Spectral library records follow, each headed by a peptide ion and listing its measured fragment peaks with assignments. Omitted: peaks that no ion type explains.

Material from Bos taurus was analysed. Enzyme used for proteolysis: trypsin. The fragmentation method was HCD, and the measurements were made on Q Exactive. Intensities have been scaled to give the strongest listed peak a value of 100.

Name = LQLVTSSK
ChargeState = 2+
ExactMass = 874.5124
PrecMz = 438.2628
n | Ion m/z | Relative (%) | label
1 | 634.378 | 100 | y(6)
2 | 242.150 | 49 | b(2)
3 | 422.226 | 34 | y(4)
4 | 147.113 | 32 | y(1)
5 | 521.293 | 31 | y(5)
6 | 745.410 | 29 | y(7)-17
7 | 225.124 | 18 | b(2)-17
8 | 503.282 | 15 | y(5)-18
9 | 762.442 | 15 | y(7)
10 | 372.717 | 14 | y(7)-18(2+)
11 | 321.178 | 13 | y(3)
12 | 234.146 | 7 | y(2)
13 | 341.220 | 5 | int. QLV
14 | 214.155 | 4 | a(2)
15 | 355.238 | 4 | b(3)
16 | 616.370 | 4 | y(6)-18
Posterior probability: 99%

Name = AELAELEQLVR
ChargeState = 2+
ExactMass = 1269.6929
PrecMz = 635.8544
n | Ion m/z | Relative (%) | label
1 | 957.540 | 100 | y(8)
2 | 201.088 | 99 | b(2)
3 | 886.497 | 83 | y(7)
4 | 757.452 | 78 | y(6)
5 | 314.170 | 65 | b(3)
6 | 175.118 | 60 | y(1)
7 | 173.091 | 48 | a(2)
8 | 1070.623 | 40 | y(9)
9 | 644.374 | 36 | y(5)
10 | 274.185 | 21 | y(2)
Posterior probability: 99%

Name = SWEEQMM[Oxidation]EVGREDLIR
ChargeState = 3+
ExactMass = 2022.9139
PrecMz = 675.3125
n | Ion m/z | Relative (%) | label
1 | 875.909 | 100 | y(14)(2+)
2 | 246.124 | 95 | a(2)
3 | 843.910 | 95 | y(14)-64(2+)
4 | 274.119 | 83 | b(2)
5 | 811.386 | 57 | y(13)(2+)
6 | 779.388 | 40 | y(13)-64(2+)
7 | 175.119 | 23 | y(1)
8 | 714.863 | 22 | y(12)-64(2+)
9 | 746.864 | 22 | y(12)(2+)
10 | 682.839 | 21 | y(11)(2+)
11 | 401.285 | 19 | y(3)
12 | 867.401 | 19 | y(14)-17(2+)
13 | 650.837 | 15 | y(11)-64(2+)
14 | 429.743 | 14 | y(7)(2+)
15 | 617.315 | 14 | y(10)(2+)
16 | 866.905 | 14 | y(14)-18(2+)
Posterior probability: 90%
Competing matches: SWEEQM[Oxidation]MEVGREDLIR, probability 10%